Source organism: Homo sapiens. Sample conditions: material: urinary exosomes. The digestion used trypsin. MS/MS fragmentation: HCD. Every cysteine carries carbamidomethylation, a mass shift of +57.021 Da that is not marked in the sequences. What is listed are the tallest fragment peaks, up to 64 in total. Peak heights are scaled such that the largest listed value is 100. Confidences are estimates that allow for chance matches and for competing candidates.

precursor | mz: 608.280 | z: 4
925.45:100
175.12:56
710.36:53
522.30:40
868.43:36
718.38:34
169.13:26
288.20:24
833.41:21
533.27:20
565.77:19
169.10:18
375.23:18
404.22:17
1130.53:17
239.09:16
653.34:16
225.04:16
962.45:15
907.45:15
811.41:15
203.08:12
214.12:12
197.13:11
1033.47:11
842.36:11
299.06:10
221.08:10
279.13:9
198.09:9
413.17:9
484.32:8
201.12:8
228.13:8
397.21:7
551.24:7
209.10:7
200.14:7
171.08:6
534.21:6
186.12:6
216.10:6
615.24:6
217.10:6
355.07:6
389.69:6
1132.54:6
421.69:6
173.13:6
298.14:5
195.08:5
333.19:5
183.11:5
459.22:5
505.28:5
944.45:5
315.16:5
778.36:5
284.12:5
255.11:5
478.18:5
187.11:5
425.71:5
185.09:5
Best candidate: MM(ox)QAHINPVFDPAEDGKEASAR
Reliability: 0.55
Runners-up: M(ox)MQAHINPVFDPAEDGKEASAR (confidence 0.45)
Too few site-determining ions to place the modification firmly.
Protein's organism: Homo sapiens
Fragment assignments (top candidate):
mz,ion
175.12,y_1
284.12,DPA internal
298.14,PAE internal
315.16,GKE internal
333.19,y_3
404.22,y_4
413.17,b_7-17(2+)
421.69,b_7(2+)
459.22,PVFD internal
478.18,b_4
533.27,y_5
551.24,b_5-64
565.77,y_11(2+)
615.24,b_5
718.38,y_7
778.36,b_7-64
833.41,y_8
842.36,b_7
962.45,y_9
1130.53,y_11